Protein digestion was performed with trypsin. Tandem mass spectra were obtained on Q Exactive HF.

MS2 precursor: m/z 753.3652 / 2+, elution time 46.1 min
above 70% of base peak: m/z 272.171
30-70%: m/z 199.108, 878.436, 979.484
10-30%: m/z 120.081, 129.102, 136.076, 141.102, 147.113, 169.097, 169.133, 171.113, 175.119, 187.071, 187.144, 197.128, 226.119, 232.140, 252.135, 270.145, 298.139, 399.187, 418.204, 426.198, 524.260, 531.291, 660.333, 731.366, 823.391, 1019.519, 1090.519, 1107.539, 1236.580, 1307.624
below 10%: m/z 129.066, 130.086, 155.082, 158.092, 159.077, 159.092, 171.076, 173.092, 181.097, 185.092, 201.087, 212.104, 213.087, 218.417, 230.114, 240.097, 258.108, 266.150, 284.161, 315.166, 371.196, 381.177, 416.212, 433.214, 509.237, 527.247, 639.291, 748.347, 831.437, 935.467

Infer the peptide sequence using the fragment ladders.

The neutral mass of the precursor (m/z 753.3652, 2+) is 1504.716 Da.

y ladder from the C-terminus, baseline water + proton = 19.018:
y1 175.119: +156.101 = R
y2 232.140: +57.021 = G
y 418.204: +186.064 = maybe W, or A + D, or E + G; order not shown
y 531.291: +113.087 = L/I
y 660.333: +129.042 = E
y 731.366: +71.033 = A
y 878.436: +147.070 = F
y 979.484: +101.048 = T
y 1107.539: +128.055 = Q
y 1236.580: +129.041 = E
y 1307.624: +71.044 = A
Last y ion to MH+: 198.10 = maybe P + T; order not shown

Stepping through the b ions from the N-terminus, beginning from a proton (1.007):
b2 199.108: +198.101 = maybe P + T; order not shown
b3 270.145: +71.037 = A
b4 399.187: +129.042 = E
b5 527.247: +128.060 = Q

Putting the steps together: <gap 198.101>AEQTFAEL<gap 186.064>GR. This is not a full sequence. Leu and Ile weigh the same, so both are written L.

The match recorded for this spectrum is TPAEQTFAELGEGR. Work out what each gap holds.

Gap 198.101 -> TP (198.100)
Gap 186.064 -> GE (186.064)
Whole peptide: calculated 1504.716 Da, measured 1504.716.

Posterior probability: 99%
Ions assigned:
| m/z | ion |
|---|---|
| 120.08 | immonium F |
| 141.10 | PA-CO internal |
| 158.09 | y(1)-NH3 |
| 159.08 | GE-CO internal |
| 169.10 | PA internal |
| 171.11 | a(2) |
| 173.09 | AE-CO internal |
| 175.12 | y(1) |
| 181.10 | b(2)-H2O |
| 187.07 | GE internal |
| 199.11 | b(2) |
| 201.09 | AE internal |
| 212.10 | QT-H2O internal |
| 230.11 | QT internal |
| 232.14 | y(2) |
| 240.10 | EQ-H2O internal |
| 252.14 | b(3)-H2O |
| 258.11 | EQ internal |
| 270.15 | b(3) |
| 298.14 | PAE internal |
| 381.18 | b(4)-H2O |
| 399.19 | b(4) |
| 418.20 | y(4) |
| 426.20 | PAEQ internal |
| 509.24 | b(5)-H2O |
| 527.25 | b(5) |
| 531.29 | y(5) |
| 660.33 | y(6) |
| 731.37 | y(7) |
| 878.44 | y(8) |
| 979.48 | y(9) |
| 1090.52 | y(10)-NH3 |
| 1107.54 | y(10) |
| 1236.58 | y(11) |
| 1307.62 | y(12) |